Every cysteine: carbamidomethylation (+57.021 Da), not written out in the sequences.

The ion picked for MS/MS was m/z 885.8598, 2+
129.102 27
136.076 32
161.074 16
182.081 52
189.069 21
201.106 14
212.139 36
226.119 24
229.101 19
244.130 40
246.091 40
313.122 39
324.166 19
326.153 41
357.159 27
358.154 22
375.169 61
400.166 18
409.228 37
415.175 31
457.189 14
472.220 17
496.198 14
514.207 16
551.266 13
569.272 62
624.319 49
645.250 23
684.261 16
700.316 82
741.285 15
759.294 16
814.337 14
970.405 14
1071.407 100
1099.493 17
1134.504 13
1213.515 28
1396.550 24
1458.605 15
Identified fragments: y12 (1071.407), b6 (700.316), b5 (569.272), b3 (375.169), y1 (182.081), int(MPP) (326.153), int(GGM) (246.091), b2 (244.130), y2 (313.122), Imm-Y (136.076), b13 (1213.515), b3-H2O (357.159), b2-H2O (226.119), y15 (1396.550), int(GM) (189.069), int(MP) (229.101), int(PGGGM) (400.166), b4 (472.220), int(GM-CO) (161.074), b16 (1458.605), int(PGGGMG) (457.189), int(MP-CO) (201.106), b5-H2O (551.266)
Peptide: KDMPPMPGGGMGGMGGMY (confidence 99%)
Modified residues: none | Molecular formula: C73H115N19O22S5 | Precursor error: -1.0 ppm | Matched intensity: 68% | Bond coverage: 8 of 17 | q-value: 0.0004 | Measured neutral mass: 1769.705 Da | Order not shown by the fragments: K1-D2, P7-G13, M14-G16

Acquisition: Protein digestion was performed with trypsin. Mass spectrometer Q Exactive, fragmentation HCD.